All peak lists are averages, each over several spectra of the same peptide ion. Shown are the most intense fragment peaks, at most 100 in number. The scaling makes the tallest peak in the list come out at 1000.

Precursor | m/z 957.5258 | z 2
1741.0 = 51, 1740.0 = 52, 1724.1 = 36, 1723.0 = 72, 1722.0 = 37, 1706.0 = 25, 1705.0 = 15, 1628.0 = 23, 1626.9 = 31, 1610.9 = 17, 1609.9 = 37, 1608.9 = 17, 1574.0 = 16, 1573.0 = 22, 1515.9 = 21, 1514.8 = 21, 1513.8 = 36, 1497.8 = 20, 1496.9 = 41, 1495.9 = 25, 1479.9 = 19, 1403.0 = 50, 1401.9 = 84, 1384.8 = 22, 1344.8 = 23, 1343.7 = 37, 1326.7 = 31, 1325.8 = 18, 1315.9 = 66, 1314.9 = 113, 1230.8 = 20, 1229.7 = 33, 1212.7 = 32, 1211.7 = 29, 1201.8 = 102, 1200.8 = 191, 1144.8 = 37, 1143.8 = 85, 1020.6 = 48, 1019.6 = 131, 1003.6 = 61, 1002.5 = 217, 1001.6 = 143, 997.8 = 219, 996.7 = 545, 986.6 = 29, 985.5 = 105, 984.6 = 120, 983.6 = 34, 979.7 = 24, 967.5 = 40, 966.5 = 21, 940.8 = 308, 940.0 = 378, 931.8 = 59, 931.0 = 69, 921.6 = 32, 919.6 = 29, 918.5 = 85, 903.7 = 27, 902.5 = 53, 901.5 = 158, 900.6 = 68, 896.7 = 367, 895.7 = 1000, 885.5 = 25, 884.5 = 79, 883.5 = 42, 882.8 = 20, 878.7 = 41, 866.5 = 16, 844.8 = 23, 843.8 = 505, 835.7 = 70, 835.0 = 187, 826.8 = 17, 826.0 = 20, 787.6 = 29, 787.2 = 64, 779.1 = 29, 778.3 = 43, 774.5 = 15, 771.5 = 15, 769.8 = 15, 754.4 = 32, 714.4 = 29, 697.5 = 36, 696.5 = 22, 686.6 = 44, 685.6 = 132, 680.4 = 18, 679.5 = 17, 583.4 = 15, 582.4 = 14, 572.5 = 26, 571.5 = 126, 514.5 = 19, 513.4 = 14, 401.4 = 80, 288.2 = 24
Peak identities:
ion	m/z
y2	288.2
y3	401.4
y4	514.5
y5	571.5
y6	685.6
y8	895.7
y9	996.7
y10	1143.8
y11	1200.8
y12	1314.9
y13	1401.9
y14	1515.9
y15	1573.0
y15(2+)	787.2
y16(2+)	843.8
b5	513.4
b7	714.4
b8	771.5
b9	918.5
b10	1019.6
b12	1229.7
b13	1343.7
b15	1513.8
b16	1626.9
b17	1740.0
y8-NH3	878.7
y9-NH3	979.7
y13-NH3	1384.8
b6-H2O	582.4
b6-NH3	583.4
b7-H2O	696.5
b7-NH3	697.5
b8-NH3	754.4
b9-H2O	900.6
b9-NH3	901.5
b10-H2O	1001.6
b10-NH3	1002.5
b12-H2O	1211.7
b12-NH3	1212.7
b13-H2O	1325.8
b13-NH3	1326.7
b15-H2O	1495.9
b15-NH3	1496.9
b16-H2O	1608.9
b16-NH3	1609.9
b17-H2O	1722.0
b17-NH3	1723.0
y8 iso1	896.7
b9-NH3 iso1	902.5
b9 iso1	919.6
y9 iso1	997.8
b10-NH3 iso1	1003.6
b10 iso1	1020.6
y10 iso1	1144.8
y11 iso1	1201.8
b12 iso1	1230.8
y12 iso1	1315.9
b13 iso1	1344.8
y13 iso1	1403.0
b15-NH3 iso1	1497.8
b15 iso1	1514.8
y15 iso1	1574.0
b16-NH3 iso1	1610.9
b16 iso1	1628.0
b17-NH3 iso1	1724.1
b17 iso1	1741.0
Top candidate: VELGNSNGFTPLNGLLLR
Reliability: firm
Modified residues: none
Backbone bonds with an ion: 15 of 17
Protein: BPI fold-containing family A member 2 (Bpifa2, Q63471)

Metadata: Sample: Rattus norvegicus. Fragmentation used: CID. Low-resolution MS/MS; allow 0.5 m/z on fragment masses.